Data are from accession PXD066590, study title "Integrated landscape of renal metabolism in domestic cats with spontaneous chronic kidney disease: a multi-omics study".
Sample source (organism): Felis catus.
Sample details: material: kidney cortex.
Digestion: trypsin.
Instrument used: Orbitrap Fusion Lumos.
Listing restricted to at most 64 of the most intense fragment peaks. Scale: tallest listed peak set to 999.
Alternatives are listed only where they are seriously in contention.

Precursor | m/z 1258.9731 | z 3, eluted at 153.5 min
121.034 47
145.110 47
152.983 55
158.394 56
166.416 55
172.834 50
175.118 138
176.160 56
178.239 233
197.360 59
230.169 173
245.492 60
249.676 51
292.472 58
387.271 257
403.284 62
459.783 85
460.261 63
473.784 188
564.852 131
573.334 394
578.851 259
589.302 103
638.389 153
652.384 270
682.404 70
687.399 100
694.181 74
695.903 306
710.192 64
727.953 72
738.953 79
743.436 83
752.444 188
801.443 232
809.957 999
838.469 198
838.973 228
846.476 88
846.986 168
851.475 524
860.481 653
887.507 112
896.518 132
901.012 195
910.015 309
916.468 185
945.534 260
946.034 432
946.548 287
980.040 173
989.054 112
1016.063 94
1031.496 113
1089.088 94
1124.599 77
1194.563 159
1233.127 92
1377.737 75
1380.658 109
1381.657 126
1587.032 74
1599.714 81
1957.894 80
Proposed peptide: [+229.1629]-TEEK[+229.1629]PIFSLDTVASAESMSVYDDIDADVLR
Estimated confidence: very strong, 99%
Other candidates: none in contention
Formula: C159[13C]8H266N36[15N]2O58S
Precursor mass error: +0.3 ppm
Bond coverage: 21 of 29
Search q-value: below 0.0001
Order taken from the database: T1-E2, P5-I6, A15-E16, S17-M18, S19-V20, I24-D25, A26-D27, V28-L29
Assigned peaks: 175.118 y1, 230.169 tag ion, 387.271 y3, 460.261 b2, 473.784 b4++, 573.334 y5, 578.851 b6++, 589.302 b3, 652.384 b7++, 695.903 b8++, 743.436 b9-H2O++, 752.444 b9++, 801.443 y7, 809.957 b10++, 851.475 b11-H2O++, 860.481 b11++, 901.012 b12-H2O++, 910.015 b12++, 916.468 y8, 945.534 b13++, 946.034 b13++ iso1, 980.040 b14-H2O++, 989.054 b14++, 1016.063 b15-NH3++, 1031.496 y9, 1089.088 b16++, 1194.563 y10, 1233.127 b19-NH3++, 1380.658 y12, 1381.657 y12 iso1